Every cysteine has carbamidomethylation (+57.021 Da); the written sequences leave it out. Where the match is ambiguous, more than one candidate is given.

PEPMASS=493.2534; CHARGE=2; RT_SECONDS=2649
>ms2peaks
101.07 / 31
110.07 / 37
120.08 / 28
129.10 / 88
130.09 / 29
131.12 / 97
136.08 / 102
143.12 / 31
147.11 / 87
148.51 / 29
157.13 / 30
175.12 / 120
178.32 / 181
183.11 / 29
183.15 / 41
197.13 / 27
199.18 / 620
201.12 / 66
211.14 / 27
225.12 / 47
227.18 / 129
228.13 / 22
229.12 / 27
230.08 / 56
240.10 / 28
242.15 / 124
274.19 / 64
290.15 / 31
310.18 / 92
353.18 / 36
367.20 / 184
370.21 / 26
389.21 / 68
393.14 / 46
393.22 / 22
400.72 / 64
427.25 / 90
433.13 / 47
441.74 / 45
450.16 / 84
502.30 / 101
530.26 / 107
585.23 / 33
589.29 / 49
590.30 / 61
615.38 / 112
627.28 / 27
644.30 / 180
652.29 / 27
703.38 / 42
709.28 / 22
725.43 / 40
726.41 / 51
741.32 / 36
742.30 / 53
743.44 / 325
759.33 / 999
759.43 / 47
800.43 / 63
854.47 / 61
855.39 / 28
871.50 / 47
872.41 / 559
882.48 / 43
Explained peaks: 147.11 is y1, 310.18 is y2, 367.20 is y3, 530.26 is y4, 644.30 is y5, 759.33 is y6, 872.41 is y7, 227.18 is b2, 129.10 is y1-18, 130.09 is y1-17, 627.28 is y5-17, 741.32 is y6-18, 742.30 is y6-17, 855.39 is y7-17, 199.18 is a2, 201.12 is LD-28 internal, 229.12 is LD internal, 230.08 is DN internal, 393.14 is DNY internal, 450.16 is DNYG internal, 136.08 is immonium Y
Sequence: LLDNYGYK (0.99)
Elemental formula: C46H68N10O14 | Calculated monoisotopic mass: 984.4916 Da | Precursor mass error: +0.6 ppm | Backbone bonds with an ion: 7 of 7 | Residues whose order the peaks leave open: none

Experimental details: Sample details: organism: Homo sapiens; method: Orbitrap Fusion Lumos, trypsin digest, EThcD. Proteins were digested with trypsin. The fragments were produced by HCD.